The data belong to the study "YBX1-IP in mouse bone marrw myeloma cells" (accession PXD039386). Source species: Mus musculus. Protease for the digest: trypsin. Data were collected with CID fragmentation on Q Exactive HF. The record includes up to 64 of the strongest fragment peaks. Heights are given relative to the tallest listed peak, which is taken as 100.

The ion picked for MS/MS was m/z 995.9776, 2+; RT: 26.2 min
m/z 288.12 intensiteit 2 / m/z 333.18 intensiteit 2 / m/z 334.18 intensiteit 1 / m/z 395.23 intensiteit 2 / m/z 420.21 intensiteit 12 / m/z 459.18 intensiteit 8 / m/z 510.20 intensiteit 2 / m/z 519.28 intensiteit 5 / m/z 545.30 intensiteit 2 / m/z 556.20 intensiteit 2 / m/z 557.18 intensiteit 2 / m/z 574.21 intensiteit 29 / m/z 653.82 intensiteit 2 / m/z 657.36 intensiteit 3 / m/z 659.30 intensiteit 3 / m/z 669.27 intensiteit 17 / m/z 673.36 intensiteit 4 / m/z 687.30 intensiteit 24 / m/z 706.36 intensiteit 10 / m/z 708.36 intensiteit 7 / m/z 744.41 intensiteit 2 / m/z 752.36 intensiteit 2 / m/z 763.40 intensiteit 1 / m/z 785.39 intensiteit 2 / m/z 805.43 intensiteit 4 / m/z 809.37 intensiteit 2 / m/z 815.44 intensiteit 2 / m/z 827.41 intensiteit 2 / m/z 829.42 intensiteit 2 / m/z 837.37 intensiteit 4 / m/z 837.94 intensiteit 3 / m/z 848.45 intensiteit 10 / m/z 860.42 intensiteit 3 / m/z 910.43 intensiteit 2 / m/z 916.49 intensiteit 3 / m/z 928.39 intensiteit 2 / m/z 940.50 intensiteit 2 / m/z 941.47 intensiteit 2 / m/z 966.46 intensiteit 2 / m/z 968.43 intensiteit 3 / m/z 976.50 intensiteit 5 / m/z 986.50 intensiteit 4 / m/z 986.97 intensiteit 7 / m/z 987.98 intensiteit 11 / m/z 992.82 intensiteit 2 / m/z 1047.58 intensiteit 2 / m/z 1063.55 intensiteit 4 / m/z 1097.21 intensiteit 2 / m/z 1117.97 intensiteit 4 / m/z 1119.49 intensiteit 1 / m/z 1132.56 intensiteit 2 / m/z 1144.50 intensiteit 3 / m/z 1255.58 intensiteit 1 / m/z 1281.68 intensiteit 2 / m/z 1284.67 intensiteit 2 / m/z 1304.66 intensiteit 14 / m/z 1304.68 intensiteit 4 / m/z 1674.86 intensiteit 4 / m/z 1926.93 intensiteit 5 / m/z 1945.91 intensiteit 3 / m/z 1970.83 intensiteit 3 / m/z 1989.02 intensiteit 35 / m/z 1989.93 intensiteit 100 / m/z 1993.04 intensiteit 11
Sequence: [Carbamidomethyl]-SQDADLPGSSGAPENLTFK (prob. 35%)
Measured neutral mass: 1989.941 Da
Annotation: {"b5": 574.21, "b6": 687.30, "y13": 1304.66, "y7": 848.45, "b4": 459.18, "p-H2O^2": 986.97, "y9": 976.50, "y10": 1063.55, "a6": 659.30, "b5-NH3": 557.18, "y11-H2O": 1132.56, "y3": 395.23, "b5-H2O": 556.20, "b9": 928.39}